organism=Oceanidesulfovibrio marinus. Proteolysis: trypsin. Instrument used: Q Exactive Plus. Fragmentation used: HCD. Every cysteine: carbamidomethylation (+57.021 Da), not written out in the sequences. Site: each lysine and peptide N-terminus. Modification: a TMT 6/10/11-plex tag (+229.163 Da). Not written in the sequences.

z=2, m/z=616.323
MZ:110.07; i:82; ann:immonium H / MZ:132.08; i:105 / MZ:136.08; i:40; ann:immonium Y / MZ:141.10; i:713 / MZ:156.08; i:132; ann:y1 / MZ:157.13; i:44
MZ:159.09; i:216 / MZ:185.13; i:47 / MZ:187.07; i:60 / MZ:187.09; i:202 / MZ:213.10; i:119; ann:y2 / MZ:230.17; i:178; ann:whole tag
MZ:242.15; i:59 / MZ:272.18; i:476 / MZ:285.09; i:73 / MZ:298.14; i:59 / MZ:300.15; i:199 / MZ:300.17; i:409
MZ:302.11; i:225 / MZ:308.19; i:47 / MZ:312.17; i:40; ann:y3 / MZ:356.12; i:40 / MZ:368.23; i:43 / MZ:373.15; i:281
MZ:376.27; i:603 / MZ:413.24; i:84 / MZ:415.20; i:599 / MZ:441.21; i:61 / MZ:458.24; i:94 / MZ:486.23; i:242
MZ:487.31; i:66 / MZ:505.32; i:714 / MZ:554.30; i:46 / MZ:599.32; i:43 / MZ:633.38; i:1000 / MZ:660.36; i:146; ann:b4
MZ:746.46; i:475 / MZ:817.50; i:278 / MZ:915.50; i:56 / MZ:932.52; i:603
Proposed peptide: LMADPYVGH, 50%
Neutral mass: 1230.631 Da